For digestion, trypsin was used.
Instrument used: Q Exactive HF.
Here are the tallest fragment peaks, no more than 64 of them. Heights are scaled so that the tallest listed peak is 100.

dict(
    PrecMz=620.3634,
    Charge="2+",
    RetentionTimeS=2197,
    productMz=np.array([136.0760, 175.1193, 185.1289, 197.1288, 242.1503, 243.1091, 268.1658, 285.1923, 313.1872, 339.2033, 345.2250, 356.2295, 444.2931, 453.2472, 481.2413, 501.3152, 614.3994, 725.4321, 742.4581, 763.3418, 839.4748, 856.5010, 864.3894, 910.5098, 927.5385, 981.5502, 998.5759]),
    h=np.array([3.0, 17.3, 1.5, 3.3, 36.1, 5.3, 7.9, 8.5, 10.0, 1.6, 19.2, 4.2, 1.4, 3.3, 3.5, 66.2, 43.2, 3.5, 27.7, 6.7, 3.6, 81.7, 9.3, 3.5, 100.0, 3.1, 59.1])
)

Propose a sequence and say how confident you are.
AGLAANQIGVGLR
Confidence: 0.99

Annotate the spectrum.
927.5385 (y9) | 856.5010 (y8) | 501.3152 (y5) | 998.5759 (y10) | 614.3994 (y6) | 242.1503 (b3) | 742.4581 (y7) | 345.2250 (y3) | 175.1193 (y1) | 313.1872 (b4) | 285.1923 (a4) | 243.1091 (internal NQ) | 839.4748 (y8-NH3) | 910.5098 (y9-NH3) | 481.2413 (b6-NH3) | 725.4321 (y7-NH3) | 981.5502 (y10-NH3) | 185.1289 (internal LA) | 444.2931 (y4)

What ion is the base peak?
Assignment for m/z 927.5385: y9, i.e. the last 9 residues (ANQIGVGLR), charge 1+.

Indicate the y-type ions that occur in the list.
y1, y3, y4, y5, y6, y7, y8, y9 and y10.

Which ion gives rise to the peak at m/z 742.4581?
Peak at m/z 742.4581, assigned y7: the last 7 residues (QIGVGLR), charge 1+.